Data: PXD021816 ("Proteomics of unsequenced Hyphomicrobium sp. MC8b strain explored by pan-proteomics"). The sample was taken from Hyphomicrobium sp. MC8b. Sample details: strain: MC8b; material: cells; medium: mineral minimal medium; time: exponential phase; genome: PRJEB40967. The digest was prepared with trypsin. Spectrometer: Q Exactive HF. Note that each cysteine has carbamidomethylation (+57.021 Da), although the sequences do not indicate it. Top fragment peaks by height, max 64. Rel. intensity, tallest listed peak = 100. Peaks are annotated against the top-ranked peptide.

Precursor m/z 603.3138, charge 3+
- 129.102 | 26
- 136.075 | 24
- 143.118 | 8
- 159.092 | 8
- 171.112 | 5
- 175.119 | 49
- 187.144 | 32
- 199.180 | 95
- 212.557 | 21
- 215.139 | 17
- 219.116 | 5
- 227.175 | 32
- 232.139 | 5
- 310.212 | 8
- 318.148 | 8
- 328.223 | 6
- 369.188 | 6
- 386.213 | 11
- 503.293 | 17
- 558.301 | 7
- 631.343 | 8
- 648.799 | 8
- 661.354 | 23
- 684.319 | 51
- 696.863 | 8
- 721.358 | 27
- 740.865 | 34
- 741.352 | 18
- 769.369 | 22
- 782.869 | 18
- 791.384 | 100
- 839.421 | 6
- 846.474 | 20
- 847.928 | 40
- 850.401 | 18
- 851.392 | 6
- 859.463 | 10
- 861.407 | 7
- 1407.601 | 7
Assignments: none
Candidate sequences: unassigned
Precursor neutral mass: 1806.920 Da